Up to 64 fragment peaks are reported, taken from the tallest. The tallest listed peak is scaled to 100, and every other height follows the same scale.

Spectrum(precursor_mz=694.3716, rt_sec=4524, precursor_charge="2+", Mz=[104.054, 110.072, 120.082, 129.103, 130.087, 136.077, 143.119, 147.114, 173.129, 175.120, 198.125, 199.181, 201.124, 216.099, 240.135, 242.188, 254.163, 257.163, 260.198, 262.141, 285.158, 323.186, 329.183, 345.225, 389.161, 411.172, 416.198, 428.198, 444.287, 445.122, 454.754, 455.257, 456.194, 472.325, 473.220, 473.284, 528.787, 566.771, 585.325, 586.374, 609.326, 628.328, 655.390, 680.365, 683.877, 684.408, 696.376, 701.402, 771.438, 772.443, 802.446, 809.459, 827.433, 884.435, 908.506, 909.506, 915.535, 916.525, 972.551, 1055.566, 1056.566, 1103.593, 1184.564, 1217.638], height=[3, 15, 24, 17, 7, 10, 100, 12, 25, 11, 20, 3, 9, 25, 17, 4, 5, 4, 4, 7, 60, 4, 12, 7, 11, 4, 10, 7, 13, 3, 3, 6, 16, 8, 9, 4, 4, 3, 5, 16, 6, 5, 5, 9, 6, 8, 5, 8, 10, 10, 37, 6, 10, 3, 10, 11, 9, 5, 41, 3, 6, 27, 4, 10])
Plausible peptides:
- (cam)-LNMGITDLQGLR (85%)
- other (15%)
Formula: C58H102N18O19S | Mass error: -0.2 ppm | Share of listed intensity explained: 48% | Precursor neutral mass: 1386.729 Da
Peak assignments: immonium M 104.054, a1 143.119, y1 175.120, a2 257.163, b2 285.158, y3 345.225, b3 416.198, b4-NH3 456.194, b4 473.220, y4 473.284, y5 586.374, y11^2 609.326, y6 701.402, y7 802.446, y8 915.535, y9 972.551, y10 1103.593, y11 1217.638

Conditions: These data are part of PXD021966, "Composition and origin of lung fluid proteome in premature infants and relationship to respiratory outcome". This sample is of Homo sapiens origin. Global proteomics of tracheal aspirate and plasma from intubated extremely premature infants with lung injury, to find the composition and origin of lung fluid proteins and candidate biomarkers of later respiratory outcome. This deposit contains tracheal aspirate and plasma runs from different infants. The sample: material: blood plasma; clinical group: intubated premature infant with lung injury. Peptides were generated by digestion with trypsin. Spectra were acquired by HCD fragmentation; the instrument was Q Exactive.